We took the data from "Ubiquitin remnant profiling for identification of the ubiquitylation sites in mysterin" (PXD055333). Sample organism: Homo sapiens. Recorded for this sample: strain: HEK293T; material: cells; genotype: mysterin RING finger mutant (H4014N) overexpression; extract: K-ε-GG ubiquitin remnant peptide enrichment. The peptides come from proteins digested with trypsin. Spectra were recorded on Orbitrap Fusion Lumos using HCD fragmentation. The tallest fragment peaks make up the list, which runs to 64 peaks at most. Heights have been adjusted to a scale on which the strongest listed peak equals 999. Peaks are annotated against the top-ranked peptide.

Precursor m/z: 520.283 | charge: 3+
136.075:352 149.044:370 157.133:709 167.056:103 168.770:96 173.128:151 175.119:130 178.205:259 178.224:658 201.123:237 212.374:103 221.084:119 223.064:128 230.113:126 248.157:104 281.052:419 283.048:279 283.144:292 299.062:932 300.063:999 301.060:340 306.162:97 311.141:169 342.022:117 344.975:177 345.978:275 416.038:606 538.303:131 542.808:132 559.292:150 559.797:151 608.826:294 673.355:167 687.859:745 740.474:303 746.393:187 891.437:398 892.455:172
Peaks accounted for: y1 +R 175.119, y4 +SYL 538.303, y6 +AH 746.393, y8^2 +EK[GG] 559.292, y9^2 +V 608.826, y11^2 +SA 687.859, a2 157.133, immonium Y 136.075, y8^2 M+1 559.797
Match: AISAVEK[GG]AHSYLR
Certainty: very strong
Close rivals: none
PTMs: a diglycine remnant of ubiquitin on K7 | Calculated mass: 1557.8263 Da | Share of listed intensity explained: 25% | Bond coverage: 6 of 12 | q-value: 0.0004 | Source protein: Separin (ESPL1, Q14674) | Position in protein: 271-283 | Taxon: Homo sapiens | Measured neutral mass: 1557.827 Da | Stretches of unproven order: A1-I2, S3-A4, E6-K7, A8-H9, S10-L12